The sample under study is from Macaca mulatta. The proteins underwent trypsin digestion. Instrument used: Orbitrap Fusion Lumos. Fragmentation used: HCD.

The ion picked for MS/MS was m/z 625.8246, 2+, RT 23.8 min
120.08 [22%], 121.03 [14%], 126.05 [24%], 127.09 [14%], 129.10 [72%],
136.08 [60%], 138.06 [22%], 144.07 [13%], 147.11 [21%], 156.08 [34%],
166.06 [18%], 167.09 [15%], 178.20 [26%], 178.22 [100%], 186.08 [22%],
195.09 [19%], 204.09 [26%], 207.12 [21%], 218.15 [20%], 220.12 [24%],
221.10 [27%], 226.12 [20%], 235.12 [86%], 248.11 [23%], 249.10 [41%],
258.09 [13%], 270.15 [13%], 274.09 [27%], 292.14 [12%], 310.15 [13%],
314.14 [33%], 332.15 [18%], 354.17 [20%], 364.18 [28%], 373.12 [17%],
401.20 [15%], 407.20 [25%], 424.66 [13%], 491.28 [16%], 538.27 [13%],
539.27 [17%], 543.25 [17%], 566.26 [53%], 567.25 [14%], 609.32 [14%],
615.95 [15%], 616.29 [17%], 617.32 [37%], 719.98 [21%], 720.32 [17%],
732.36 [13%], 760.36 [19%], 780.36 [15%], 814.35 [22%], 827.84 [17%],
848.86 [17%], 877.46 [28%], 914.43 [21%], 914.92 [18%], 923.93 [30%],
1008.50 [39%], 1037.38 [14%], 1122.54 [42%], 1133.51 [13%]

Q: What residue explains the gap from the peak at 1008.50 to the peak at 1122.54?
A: They sit 114.04 apart, and that matches asparagine (N) (residue mass 114.04).

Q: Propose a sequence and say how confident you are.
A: KNMEASVATTAK, almost certain

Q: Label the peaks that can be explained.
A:
- 129.10: y1-H2O
- 147.11: y1
- 218.15: y2
- 226.12: b2-NH3
- 407.20: b8-H2O^2
- 491.28: y5
- 617.32: parent-NH3^2
- 760.36: b7
- 877.46: y9
- 914.43: b9-H2O
- 1008.50: y10
- 1122.54: y11

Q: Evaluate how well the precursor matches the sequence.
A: Since the calculated m/z is 625.8241, the error works out to +0.8 ppm.

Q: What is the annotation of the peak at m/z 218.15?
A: m/z 218.15 is identified as y2, representing the last 2 residues (AK), charge 1+.